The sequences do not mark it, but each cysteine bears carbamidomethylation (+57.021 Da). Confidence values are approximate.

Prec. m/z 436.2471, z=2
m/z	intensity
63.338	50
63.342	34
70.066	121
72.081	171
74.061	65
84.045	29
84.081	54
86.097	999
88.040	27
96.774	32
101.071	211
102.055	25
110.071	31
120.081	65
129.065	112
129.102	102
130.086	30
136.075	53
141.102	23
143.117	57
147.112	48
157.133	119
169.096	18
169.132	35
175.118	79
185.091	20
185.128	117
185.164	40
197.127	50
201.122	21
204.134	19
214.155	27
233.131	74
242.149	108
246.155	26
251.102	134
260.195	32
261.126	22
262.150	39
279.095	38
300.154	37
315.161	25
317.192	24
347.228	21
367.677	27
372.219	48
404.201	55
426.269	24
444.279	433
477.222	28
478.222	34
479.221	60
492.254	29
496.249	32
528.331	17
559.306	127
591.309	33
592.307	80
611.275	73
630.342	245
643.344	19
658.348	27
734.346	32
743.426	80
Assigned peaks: y1 = 147.112; y2 = 260.195; y3 = 347.228; y4 = 444.279; y5 = 559.306; y6 = 630.342; y7 = 743.426; y7^2 = 372.219; b2 = 129.065; b3 = 242.149; y1-18 = 129.102; y1-17 = 130.086; y4-18 = 426.269; a2 = 101.071; a3 = 214.155; int. AL-28 = 157.133; int. PS = 185.091; int. AL = 185.128; int. SL = 201.122; int. LAD = 300.154; immonium P = 70.066; immonium K-17 = 84.081; immonium L/I = 86.097; immonium D = 88.040
Sequence: GALADPSLK
Match probability: 99%
Other contenders: -
PTMs: none
Chemical formula: C38H66N10O13
Calculated mass: 870.4811 Da
Error: -1.6 ppm
Bonds covered: 7 of 8
Cleavage: one end was not made by the enzyme

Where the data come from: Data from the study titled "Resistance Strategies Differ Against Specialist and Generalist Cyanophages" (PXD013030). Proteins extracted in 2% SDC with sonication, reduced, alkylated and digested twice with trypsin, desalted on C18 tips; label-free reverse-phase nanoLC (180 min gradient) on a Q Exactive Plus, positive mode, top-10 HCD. Conditions of this sample: organism: Synechococcus; treatment: cyanophage infection. The proteins were cleaved with trypsin. Fragmentation: HCD.